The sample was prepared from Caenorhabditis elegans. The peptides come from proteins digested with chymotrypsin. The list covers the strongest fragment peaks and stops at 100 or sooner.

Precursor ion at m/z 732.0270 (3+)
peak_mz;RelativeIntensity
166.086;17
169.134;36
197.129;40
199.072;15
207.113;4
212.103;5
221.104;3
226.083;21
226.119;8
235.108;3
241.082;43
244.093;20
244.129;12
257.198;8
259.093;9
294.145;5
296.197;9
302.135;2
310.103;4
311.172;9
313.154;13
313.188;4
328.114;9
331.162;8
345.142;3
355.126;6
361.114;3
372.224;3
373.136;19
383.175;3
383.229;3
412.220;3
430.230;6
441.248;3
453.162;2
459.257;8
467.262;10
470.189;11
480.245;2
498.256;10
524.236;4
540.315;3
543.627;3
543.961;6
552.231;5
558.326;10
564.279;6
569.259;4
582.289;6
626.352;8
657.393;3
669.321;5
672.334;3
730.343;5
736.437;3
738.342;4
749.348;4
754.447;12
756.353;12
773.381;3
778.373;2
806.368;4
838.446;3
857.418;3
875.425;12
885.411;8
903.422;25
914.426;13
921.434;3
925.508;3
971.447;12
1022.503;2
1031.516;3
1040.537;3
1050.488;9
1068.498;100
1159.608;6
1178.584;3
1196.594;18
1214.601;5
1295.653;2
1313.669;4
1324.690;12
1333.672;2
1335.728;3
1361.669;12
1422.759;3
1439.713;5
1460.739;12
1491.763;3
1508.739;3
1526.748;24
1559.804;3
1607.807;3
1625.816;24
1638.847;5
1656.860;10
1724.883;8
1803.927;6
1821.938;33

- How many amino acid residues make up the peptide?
  20 residues long.

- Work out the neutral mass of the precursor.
  2193.059 Da. Working: subtract the proton mass 1.00728 from the m/z, then multiply by 3.

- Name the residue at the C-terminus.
  F, phenylalanine.

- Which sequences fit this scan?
  [Acetyl]-SENPVVSDKKPGPSKDSSFF (firm, 99%)

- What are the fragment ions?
  166.086 y_1, 169.134 int(PV-CO), 197.129 int(PV), 207.113 int(SF-CO), 212.103 int(NP), 226.083 int(EN-H2O), 235.108 int(SF), 241.082 b_2-H2O, 244.093 int(EN), 244.129 int(DK), 257.198 int(KK), 259.093 b_2, 296.197 int(PVV), 302.135 int(VSD), 311.172 int(NPV), 313.154 y_2, 313.188 int(PSK), 331.162 int(SDK), 345.142 a_3, 355.126 b_3-H2O, 372.224 int(DKK), 373.136 b_3, 383.229 int(PVVS), 430.230 int(VSDK), 453.162 b_4-NH3, 459.257 int(SDKK), 467.262 int(PGPSK), 470.189 b_4, 498.256 int(PVVSD), 552.231 b_5-NH3, 569.259 b_5, 582.289 int(PGPSKD), 626.352 int(PVVSDK), 730.343 y_6, 914.426 y_8, 971.447 y_9, 1050.488 y_10-H2O, 1068.498 y_10, 1178.584 y_11-H2O, 1196.594 y_11, 1324.690 y_12, 1439.713 y_13, 1508.739 y_14-H2O, 1526.748 y_14, 1607.807 y_15-H2O, 1625.816 y_15, 1724.883 y_16, 1803.927 y_17-H2O, 1821.938 y_17

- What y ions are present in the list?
  y1, y2, y6, y8, y9, y10, y11, y12, y13, y14, y15, y16 and y17.